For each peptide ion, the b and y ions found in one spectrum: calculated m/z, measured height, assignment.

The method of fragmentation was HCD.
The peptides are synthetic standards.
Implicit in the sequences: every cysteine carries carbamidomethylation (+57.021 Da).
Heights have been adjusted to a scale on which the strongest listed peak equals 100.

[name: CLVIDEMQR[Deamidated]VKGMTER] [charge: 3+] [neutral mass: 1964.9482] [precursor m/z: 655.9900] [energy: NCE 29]
|Product m/z|intensity|annotation|
|---:|---:|---:|
|175.12|2|y1|
|274.12|75|b2|
|373.19|49|b3|
|405.21|3|y3|
|486.27|2|b4|
|489.26|2|y8 2+|
|536.25|2|y4|
|553.29|2|y9 2+|
|593.27|17|y5|
|618.81|10|y10 2+|
|683.33|20|y11 2+|
|721.37|14|y6|
|740.85|63|y12 2+|
|797.39|100|y13 2+|
|820.43|13|y7|
|846.92|96|y14 2+|
|903.47|9|y15 2+|
|977.52|4|y8|
|1105.58|4|y9|
$$$$

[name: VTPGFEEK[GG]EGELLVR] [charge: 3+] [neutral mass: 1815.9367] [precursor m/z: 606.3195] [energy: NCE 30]
|Product m/z|intensity|annotation|
|---:|---:|---:|
|175.12|7|y1|
|201.12|18|b2|
|274.19|6|y2|
|387.27|10|y3|
|500.36|14|y4|
|529.30|4|y8 2+|
|593.82|1|y9 2+|
|629.40|5|y5|
|658.35|2|y10 2+|
|686.42|24|y6|
|731.88|5|y11 2+|
|760.39|6|y12 2+|
|808.92|100|y13 2+|
|815.46|13|y7|
|859.44|4|y14 2+|
|1057.60|4|y8|
|1186.64|4|y9|
|1315.69|2|y10|
$$$$

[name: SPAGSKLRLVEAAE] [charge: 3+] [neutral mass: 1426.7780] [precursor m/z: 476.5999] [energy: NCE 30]
|Product m/z|intensity|annotation|
|---:|---:|---:|
|148.06|100|y1|
|185.09|25|b2|
|219.10|25|y2|
|256.13|14|b3|
|313.15|6|b4|
|399.24|6|b8 2+|
|400.18|2|b5|
|455.78|8|b9 2+|
|505.31|14|b10 2+|
|528.28|3|b6|
|569.83|51|b11 2+|
|605.35|95|b12 2+|
|622.35|4|y12 2+|
|640.87|34|b13 2+|
|641.36|28|b7|
|1009.62|1|b10|
|1138.66|1|b11|
|1209.69|2|b12|
$$$$

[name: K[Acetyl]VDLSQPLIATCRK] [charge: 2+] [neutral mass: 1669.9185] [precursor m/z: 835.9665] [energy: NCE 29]
|Product m/z|intensity|annotation|
|---:|---:|---:|
|270.18|24|b2|
|303.21|2|y2|
|385.21|59|b3|
|463.24|4|y3|
|479.78|2|y8 2+|
|498.29|15|b4|
|564.29|13|y4|
|585.32|9|b5|
|635.33|34|y5|
|643.87|6|y11 2+|
|701.38|8|y12 2+|
|713.38|8|b6|
|748.41|11|y6|
|750.91|3|y13 2+|
|861.50|5|y7|
|923.52|1|b8|
|958.55|100|y8|
|1036.60|1|b9|
|1086.61|21|y9|
|1173.64|34|y10|
|1286.72|9|y11|
|1401.75|23|y12|
|1500.82|2|y13|
$$$$

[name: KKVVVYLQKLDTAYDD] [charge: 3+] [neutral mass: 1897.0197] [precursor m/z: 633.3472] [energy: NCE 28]
|Product m/z|intensity|annotation|
|---:|---:|---:|
|129.10|13|b2 2+|
|134.04|39|y1|
|249.07|95|y2|
|257.20|5|b2|
|277.70|1|b5 2+|
|356.27|8|b3|
|359.24|3|b6 2+|
|412.14|17|y3|
|415.78|6|b7 2+|
|455.33|12|b4|
|479.81|3|b8 2+|
|483.17|2|y4|
|543.86|3|b9 2+|
|554.40|23|b5|
|584.22|2|y5|
|591.29|1|y10 2+|
|600.40|5|b10 2+|
|657.91|11|b11 2+|
|708.43|13|b12 2+|
|717.47|15|b6|
|743.95|100|b13 2+|
|825.48|59|b14 2+|
|830.55|9|b7|
|883.00|25|b15 2+|
|940.43|3|y8|
|958.61|8|b8|
|1068.48|5|y9|
|1181.57|1|y10|
|1199.79|1|b10|
$$$$

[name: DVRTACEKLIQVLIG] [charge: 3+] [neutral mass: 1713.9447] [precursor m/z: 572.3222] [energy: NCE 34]
|Product m/z|intensity|annotation|
|---:|---:|---:|
|189.12|97|y2|
|215.10|8|b2|
|371.20|20|b3|
|537.27|31|b9 2+|
|543.29|18|b5|
|593.82|53|b10 2+|
|657.85|69|b11 2+|
|703.32|16|b6|
|707.38|100|b12 2+|
|763.92|32|b13 2+|
|832.36|41|b7|
|960.46|10|b8|
|1073.54|16|b9|
|1186.62|11|b10|
$$$$

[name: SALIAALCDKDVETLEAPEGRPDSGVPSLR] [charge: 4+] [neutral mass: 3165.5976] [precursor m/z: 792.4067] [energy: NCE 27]
|Product m/z|intensity|annotation|
|---:|---:|---:|
|159.08|3|b2|
|175.12|1|y1|
|272.16|17|b3|
|385.24|6|b4|
|456.24|5|y13 3+|
|456.28|2|b5|
|472.29|2|y4|
|479.92|2|y14 3+|
|527.32|6|b6|
|570.81|8|y11 2+|
|579.79|4|b11 2+|
|629.33|3|b12 2+|
|635.33|1|y12 2+|
|640.40|4|b7|
|683.86|100|y13 2+|
|693.85|5|b13 2+|
|715.41|4|y7|
|719.38|50|y14 2+|
|744.37|8|b14 2+|
|783.90|80|y15 2+|
|800.43|1|b8|
|800.92|1|b15 2+|
|840.44|16|y16 2+|
|843.07|6|y23 3+|
|865.44|3|b16 2+|
|880.77|7|y24 3+|
|890.96|17|y17 2+|
|899.11|2|b26 3+|
|904.45|13|y25 3+|
|927.49|2|y9|
|928.13|21|y26 3+|
|955.48|11|y18 2+|
|960.47|3|b28 3+|
|965.82|9|y27 3+|
|1003.52|3|y28 3+|
|1062.53|3|y20 2+|
|1158.58|10|b11|
|1257.65|7|b12|
|1386.69|5|b13|
|1487.74|2|b14|
$$$$